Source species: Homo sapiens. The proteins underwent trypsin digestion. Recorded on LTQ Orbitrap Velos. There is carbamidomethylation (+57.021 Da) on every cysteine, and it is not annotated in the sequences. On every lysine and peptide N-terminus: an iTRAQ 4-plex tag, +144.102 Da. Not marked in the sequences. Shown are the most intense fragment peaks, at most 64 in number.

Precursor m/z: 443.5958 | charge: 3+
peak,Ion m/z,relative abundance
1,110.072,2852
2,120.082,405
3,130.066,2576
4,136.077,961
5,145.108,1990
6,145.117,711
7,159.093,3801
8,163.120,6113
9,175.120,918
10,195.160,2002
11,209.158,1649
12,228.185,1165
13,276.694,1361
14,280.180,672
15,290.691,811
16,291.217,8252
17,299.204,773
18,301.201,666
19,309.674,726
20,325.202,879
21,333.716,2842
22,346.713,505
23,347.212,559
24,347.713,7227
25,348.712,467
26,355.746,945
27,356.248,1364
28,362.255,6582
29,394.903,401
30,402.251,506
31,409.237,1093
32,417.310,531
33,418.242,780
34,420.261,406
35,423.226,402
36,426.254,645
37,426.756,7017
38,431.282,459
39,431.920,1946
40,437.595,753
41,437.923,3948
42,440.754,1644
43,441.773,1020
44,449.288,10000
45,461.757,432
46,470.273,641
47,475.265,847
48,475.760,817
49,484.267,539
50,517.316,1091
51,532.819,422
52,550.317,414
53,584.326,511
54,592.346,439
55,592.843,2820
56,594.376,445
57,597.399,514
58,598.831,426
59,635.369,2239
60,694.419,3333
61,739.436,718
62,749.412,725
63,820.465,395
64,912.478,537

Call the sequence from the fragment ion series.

Neutral precursor mass: 1327.766 Da, from m/z 443.5958 at charge 3+.

The y series is read from the C-terminus and starts from water plus a proton (19.018):
y1 291.217: +272.199 = K(+144.10)
y2 362.255: +71.038 = A
y3 449.288: +87.033 = S
y4 635.369: +186.081 = W
y5 749.412: +114.043 = N
y6 912.478: +163.066 = Y
Beyond the last y ion, up to the whole peptide (MH+): 416.29 = K(+144.10) with the terminal +144.10

b fragments, read from the N-terminus, starting with one proton (1.007):
b1 417.310: +416.303 = K(+144.10) with the terminal +144.10
b3 694.419: +277.109 = possibly N + Y

KYNWSAK matches; calculated mass 1327.761 Da.

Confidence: firm, 99%
Annotated peaks: 136.08 is immonium Y, 159.09 is immonium W, 209.16 is b1++, 290.69 is b2++, 291.22 is y1, 309.67 is y4-NH3++, 347.71 is b3++, 362.26 is y2, 417.31 is b1, 437.60 is p-H2O+++, 437.92 is p-NH3+++, 440.75 is b4++, 449.29 is y3, 475.27 is b5-H2O++, 475.76 is b5-NH3++, 484.27 is b5++, 635.37 is y4, 694.42 is b3, 749.41 is y5, 912.48 is y6